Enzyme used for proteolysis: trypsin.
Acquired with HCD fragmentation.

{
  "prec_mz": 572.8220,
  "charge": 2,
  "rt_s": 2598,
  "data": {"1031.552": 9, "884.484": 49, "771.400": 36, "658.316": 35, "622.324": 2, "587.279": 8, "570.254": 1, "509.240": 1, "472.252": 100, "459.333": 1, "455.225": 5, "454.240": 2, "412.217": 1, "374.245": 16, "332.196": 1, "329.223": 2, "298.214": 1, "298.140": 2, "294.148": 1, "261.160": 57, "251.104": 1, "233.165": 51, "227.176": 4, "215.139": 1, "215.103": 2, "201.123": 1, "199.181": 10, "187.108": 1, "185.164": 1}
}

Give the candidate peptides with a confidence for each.
IFLIADPAER [almost certain]

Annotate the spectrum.
m/z 472.252: y4
m/z 261.160: b2
m/z 233.165: a2
m/z 884.484: y8
m/z 771.400: y7
m/z 658.316: y6
m/z 374.245: b3
m/z 199.181: internal-LI-CO
m/z 1031.552: y9
m/z 587.279: y5
m/z 455.225: y4-NH3
m/z 227.176: internal-LI
m/z 298.140: internal-PAE
m/z 454.240: y4-H2O
m/z 298.214: internal-LIA
m/z 570.254: y5-NH3

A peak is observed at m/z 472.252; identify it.
m/z 472.252: y4, the last 4 residues (PAER), charge 1+.

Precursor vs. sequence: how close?
Calc. m/z 572.8217, error +0.6 ppm.

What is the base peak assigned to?
That's y4 at m/z 472.252, in other words the last 4 residues (PAER), charge 1+.